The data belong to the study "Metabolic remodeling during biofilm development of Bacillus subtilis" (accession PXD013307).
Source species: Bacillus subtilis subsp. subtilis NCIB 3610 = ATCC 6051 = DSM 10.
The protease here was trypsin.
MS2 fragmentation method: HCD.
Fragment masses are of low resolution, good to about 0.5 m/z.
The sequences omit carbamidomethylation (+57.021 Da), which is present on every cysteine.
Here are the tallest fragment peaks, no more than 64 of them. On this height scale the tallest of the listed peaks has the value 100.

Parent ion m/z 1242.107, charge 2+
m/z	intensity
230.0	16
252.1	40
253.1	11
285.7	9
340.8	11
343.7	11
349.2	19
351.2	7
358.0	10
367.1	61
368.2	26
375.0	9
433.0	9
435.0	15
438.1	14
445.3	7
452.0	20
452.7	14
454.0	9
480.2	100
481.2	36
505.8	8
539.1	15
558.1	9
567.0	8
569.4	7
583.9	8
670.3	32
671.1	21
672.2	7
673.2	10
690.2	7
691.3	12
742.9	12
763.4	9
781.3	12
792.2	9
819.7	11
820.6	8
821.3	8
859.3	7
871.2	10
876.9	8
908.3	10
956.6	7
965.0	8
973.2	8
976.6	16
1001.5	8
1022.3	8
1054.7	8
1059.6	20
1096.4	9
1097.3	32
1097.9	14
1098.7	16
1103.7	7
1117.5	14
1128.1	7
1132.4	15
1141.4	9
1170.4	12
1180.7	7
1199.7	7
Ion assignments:
351.2	y3
438.1	y4
539.1	y5
670.3	y6
1096.4	y10
252.1	b2
367.1	b3
480.2	b4
690.2	b6
1103.7	b10
742.9	b13^2+
349.2	b3-H2O
859.3	b8-NH3
481.2	b4 M+1
First choice: HNDLPIEGVQFHPESIMTSFGK 0.99
Mods: none
Calculated mass: 2482.1951 Da
Matched intensity: 39%
Backbone bonds with an ion: 11 of 21
Order not shown by the fragments: H1-N2, P5-I6, E7-Q10, F11-H12, E14-I16, F20-K22